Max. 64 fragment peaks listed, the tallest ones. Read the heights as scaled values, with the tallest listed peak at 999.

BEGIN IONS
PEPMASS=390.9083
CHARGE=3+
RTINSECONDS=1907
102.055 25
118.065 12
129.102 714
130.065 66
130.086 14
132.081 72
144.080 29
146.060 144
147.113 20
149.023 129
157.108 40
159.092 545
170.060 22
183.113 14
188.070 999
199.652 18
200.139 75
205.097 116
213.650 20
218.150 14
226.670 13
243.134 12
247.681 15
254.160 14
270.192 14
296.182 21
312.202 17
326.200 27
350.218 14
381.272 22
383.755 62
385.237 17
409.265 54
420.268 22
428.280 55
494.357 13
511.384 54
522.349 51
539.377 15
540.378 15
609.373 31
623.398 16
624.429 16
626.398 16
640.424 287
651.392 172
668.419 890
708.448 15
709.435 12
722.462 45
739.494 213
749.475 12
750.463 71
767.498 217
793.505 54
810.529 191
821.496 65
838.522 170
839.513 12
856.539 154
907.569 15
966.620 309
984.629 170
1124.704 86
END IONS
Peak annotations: 205.097 = y1; 157.108 = b2++; 213.650 = b3++; 539.377 = b4; 270.192 = b4++; 668.419 = b5; 838.522 = b7; 966.620 = b8; 296.182 = b2-NH3; 409.265 = b3-NH3; 522.349 = b4-NH3; 651.392 = b5-NH3; 326.200 = b5-NH3++; 749.475 = b6-H2O; 750.463 = b6-NH3; 821.496 = b7-NH3; 511.384 = a4; 640.424 = a5; 810.529 = a7; 200.139 = int AK; 243.134 = int IE; 102.055 = immonium E; 159.092 = immonium W
Top candidate: RRLIEVAKW, probability 99%
Modifications: none | Formula: C54H91N17O12 | Calculated mass: 1169.7033 Da | Backbone bonds with an ion: 6 of 8 | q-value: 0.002 | Protein match: Putative 2C-like protein phosphatase (PA4673.14, C6JW52) | Location: 242-250 | Species: Pseudomonas aeruginosa | Precursor neutral mass: 1169.703 Da

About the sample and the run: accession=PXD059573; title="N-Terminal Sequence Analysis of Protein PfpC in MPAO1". Source species: Pseudomonas aeruginosa PAO1. Experimental condition: strain: MPAO1; extract: in-gel protease digest. Proteolytic enzyme: chymotrypsin. Acquired on Q Exactive HF.